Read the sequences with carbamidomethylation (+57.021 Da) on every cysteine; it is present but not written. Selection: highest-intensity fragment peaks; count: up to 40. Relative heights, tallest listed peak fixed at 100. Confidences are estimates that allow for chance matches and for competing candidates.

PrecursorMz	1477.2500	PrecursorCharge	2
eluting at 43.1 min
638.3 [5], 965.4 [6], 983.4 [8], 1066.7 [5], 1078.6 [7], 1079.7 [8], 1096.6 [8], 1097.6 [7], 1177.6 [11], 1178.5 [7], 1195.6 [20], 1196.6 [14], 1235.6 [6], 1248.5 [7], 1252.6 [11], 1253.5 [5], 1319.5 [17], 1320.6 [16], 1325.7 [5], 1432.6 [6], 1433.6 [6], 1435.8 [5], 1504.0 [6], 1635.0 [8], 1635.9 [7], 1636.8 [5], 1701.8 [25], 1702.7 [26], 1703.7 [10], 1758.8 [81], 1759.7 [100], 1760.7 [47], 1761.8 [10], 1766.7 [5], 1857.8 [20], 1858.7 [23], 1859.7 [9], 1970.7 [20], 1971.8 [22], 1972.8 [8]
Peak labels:
| m/z | ion |
|---|---|
| 638.3 | b(7)-H2O |
| 965.4 | b(10)-H2O |
| 983.4 | b(10) |
| 1078.6 | b(11)-H2O |
| 1096.6 | b(11) |
| 1177.6 | b(12)-H2O |
| 1195.6 | b(12) |
| 1196.6 | b(12) M+1 |
| 1235.6 | b(13)-NH3 |
| 1248.5 | y(11) |
| 1252.6 | b(13) |
| 1253.5 | b(13) M+1 |
| 1319.5 | y(12) |
| 1320.6 | y(12) M+1 |
| 1432.6 | y(13) |
| 1433.6 | b(15)-NH3 |
| 1635.0 | b(17) |
| 1635.9 | b(17) M+1 |
| 1701.8 | y(16) |
| 1702.7 | y(16) M+1 |
| 1758.8 | y(17) |
| 1759.7 | y(17) M+1 |
| 1857.8 | y(18) |
| 1858.7 | y(18) M+1 |
| 1970.7 | y(19) |
| 1971.8 | y(19) M+1 |
Assignment: EAGVEGLLDVLVGPTAIAFCEDDPVAPAK - 90%
Mods: only the fixed ones
Precursor error: +2.2 ppm
Intensity explained: 78%
Order taken from the database: E1-V10, P14-A16, F19-K29

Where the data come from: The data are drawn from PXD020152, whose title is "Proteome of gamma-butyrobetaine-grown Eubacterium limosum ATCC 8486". Sample from Eubacterium limosum. The digest was prepared with trypsin. These spectra were measured on Orbitrap Fusion. Expect fragment mass errors of up to 0.5 m/z.